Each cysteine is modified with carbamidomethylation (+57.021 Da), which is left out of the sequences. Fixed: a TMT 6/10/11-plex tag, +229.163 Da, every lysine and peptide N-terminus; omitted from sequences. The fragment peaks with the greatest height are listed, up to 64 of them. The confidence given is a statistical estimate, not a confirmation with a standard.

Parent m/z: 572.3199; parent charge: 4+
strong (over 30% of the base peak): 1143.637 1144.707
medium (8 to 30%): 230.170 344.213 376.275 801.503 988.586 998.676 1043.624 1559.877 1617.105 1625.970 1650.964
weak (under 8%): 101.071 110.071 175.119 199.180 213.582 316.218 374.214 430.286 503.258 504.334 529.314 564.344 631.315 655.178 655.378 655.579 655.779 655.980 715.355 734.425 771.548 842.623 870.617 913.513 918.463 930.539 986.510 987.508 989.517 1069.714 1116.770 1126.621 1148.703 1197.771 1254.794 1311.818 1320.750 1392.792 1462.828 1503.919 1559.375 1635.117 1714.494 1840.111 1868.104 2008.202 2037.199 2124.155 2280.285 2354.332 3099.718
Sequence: LKAVQAQGGESQQEAQR
Est. probability: 0.90
Molecular formula: C90[13C]8H166N28[15N]2O32; Calculated mass: 2285.2494 Da; Precursor error: +0.5 ppm; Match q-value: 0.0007; Protein: Nuclear mitotic apparatus protein 1 (NUMA1, Q14980); Species: Homo sapiens; Stretches of unproven order: L1-A3, E10-Q12, A15-Q16
Peak identities: 101.071 Imm-Q | 175.119 y1 | 230.170 tag ion | 374.214 y3 | 503.258 y4 | 631.315 y5 | 771.548 b3 | 842.623 a4 | 870.617 b4 | 998.676 b5 | 1069.714 b6 | 1143.637 precursor^2 | 1197.771 b7 | 1254.794 b8 | 1311.818 b9

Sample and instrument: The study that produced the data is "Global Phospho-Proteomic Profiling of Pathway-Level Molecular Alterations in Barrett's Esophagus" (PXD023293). The biological material was derived from Homo sapiens. The sample: material: esophageal biopsy; multiplexed: Barrett's esophagus, paired adjacent normal and non-Barrett's control biopsies. Proteins were digested with trypsin. What were the spectra measured on? Q Exactive HF-X. These are deconvoluted peaks, so an ion of higher charge, the precursor included, can appear at its 1+ m/z.